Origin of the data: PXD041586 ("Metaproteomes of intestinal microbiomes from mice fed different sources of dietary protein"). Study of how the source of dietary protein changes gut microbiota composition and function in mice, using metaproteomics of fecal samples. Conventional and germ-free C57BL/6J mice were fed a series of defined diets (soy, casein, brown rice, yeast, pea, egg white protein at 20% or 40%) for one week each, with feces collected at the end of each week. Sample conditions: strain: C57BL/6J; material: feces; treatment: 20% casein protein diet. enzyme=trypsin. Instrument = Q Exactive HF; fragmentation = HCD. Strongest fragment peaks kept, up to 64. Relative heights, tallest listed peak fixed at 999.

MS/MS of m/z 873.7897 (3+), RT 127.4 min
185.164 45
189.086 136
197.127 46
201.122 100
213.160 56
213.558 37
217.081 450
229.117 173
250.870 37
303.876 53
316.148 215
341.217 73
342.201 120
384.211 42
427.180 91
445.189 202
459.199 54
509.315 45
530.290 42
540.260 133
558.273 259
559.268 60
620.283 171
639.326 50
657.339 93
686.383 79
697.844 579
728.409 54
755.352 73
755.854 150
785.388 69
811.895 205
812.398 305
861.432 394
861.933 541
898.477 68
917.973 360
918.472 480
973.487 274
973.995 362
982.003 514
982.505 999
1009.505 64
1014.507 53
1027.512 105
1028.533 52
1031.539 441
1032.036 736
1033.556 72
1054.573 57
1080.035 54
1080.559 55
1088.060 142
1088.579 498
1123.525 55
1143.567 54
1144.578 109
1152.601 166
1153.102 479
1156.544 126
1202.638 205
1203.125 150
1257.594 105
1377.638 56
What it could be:
1) SEVELVQLVIDGVNYLIDC[Carbamidomethyl]ERR, probability 99%
Modifications: carbamidomethylation on C19 | Elemental formula: C113H187N31O38S | Calculated monoisotopic mass: 2618.3374 Da | Precursor mass error: +3.8 ppm | Intensity explained: 75% | Bond coverage: 11 of 21
Peak identities: 982.505 -> y16(2+)+i, 1032.036 -> y17(2+)+i, 697.844 -> y11(2+), 861.933 -> y14(2+)+i, 982.003 -> y16(2+), 918.472 -> y15(2+)+i, 217.081 -> b2, 1031.539 -> y17(2+), 861.432 -> y14(2+), 973.995 -> y16-17(2+)+i, 917.973 -> y15(2+), 812.398 -> y13(2+)+i, 973.487 -> y16-17(2+), 558.273 -> b5, 316.148 -> b3, 811.895 -> y13(2+), 445.189 -> b4, 229.117 -> int(EV), 620.283 -> y4, 1152.601 -> y19(2+), 1088.060 -> y18(2+), 189.086 -> a2, 540.260 -> b5-18, 342.201 -> int(VEL), 201.122 -> int(EV-28), 657.339 -> b6, 427.180 -> b4-18, 755.352 -> y12(2+), 341.217 -> int(LVQ), 785.388 -> b7, 898.477 -> b8, 1377.638 -> y11-17, 213.160 -> int(LV), 639.326 -> b6-18, 185.164 -> int(LV-28)